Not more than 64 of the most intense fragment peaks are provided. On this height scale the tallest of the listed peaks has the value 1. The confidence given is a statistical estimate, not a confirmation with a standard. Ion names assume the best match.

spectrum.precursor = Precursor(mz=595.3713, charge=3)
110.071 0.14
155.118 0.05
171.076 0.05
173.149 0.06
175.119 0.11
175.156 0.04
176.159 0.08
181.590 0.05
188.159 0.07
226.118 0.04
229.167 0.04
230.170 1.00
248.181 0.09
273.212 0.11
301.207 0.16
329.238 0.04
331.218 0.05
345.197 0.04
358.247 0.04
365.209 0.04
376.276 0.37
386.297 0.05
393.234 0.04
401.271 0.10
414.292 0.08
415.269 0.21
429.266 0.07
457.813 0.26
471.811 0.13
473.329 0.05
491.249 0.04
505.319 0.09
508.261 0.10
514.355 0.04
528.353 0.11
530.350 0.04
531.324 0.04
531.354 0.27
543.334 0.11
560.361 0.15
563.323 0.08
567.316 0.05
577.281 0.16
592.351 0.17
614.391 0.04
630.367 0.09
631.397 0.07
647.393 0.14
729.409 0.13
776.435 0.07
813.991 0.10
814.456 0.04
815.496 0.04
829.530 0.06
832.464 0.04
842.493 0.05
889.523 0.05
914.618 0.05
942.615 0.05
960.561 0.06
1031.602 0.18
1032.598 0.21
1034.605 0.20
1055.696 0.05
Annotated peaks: y1 = 376.28; y2 = 505.32; y3 = 592.35; y4 = 729.41; y4 2+ = 365.21; y5 = 842.49; b2 2+ = 358.25; b3 = 829.53; b3 2+ = 415.27; b4 = 942.62; b4 2+ = 471.81; b5 = 1055.70; b5 2+ = 528.35; b7-H2O 2+ = 631.40; a4 = 914.62; immonium H = 110.07; tag ion = 230.17
Putative peptide: (+229.16)-K(+229.16)QNLLHSEK(+229.16) (99%)
Precursor error: -0.2 ppm
Matched intensity: 41%
Bonds covered: 7 of 8
Order not fixed by the main ion series: K1-Q2

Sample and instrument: Sample organism: Sus scrofa domesticus. Sample conditions: material: lung tissue; tmt mix: control and hydrogen sulfide inhalation lung samples; fraction: fraction 4. The peptides come from proteins digested with trypsin. Fragmentation was carried out by HCD, with Orbitrap Fusion Lumos as the instrument.